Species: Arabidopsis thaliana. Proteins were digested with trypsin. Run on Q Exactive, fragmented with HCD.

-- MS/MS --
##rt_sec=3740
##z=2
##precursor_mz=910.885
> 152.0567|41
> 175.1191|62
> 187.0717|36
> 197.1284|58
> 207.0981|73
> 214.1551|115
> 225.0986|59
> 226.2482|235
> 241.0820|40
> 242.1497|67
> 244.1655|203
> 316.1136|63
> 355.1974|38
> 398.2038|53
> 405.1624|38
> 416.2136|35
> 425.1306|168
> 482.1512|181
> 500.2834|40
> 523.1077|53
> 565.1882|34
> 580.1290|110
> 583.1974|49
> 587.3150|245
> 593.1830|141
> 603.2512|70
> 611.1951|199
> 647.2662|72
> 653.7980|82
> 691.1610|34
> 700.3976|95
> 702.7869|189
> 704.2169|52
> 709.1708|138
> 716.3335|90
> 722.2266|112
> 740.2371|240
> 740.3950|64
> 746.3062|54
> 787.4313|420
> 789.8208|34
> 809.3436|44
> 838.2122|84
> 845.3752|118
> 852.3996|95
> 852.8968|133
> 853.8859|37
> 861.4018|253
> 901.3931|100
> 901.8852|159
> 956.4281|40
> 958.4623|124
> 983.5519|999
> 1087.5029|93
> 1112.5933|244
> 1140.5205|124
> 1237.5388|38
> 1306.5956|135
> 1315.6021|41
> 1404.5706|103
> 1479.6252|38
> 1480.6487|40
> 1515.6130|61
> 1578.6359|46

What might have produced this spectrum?
[Gln->pyro-Glu]-QES[Phospho]DGEEPVSLSQQPK, confident

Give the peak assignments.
[(187.0717, "GE internal"), (197.1284, "PV internal"), (241.0820, "b2"), (244.1655, "y2"), (316.1136, "GEE internal"), (355.1974, "y3-NH3"), (416.2136, "SLSQ internal"), (425.1306, "b4-H3PO4"), (482.1512, "b5-H3PO4"), (500.2834, "y4"), (523.1077, "b4"), (580.1290, "b5"), (587.3150, "y5"), (611.1951, "b6-H3PO4"), (691.1610, "b6-H2O"), (700.3976, "y6"), (709.1708, "b6"), (740.2371, "b7-H3PO4"), (787.4313, "y7"), (838.2122, "b7"), (901.8852, "precursor-H2O^2+"), (983.5519, "y9"), (1112.5933, "y10"), (1479.6252, "b14-H3PO4")]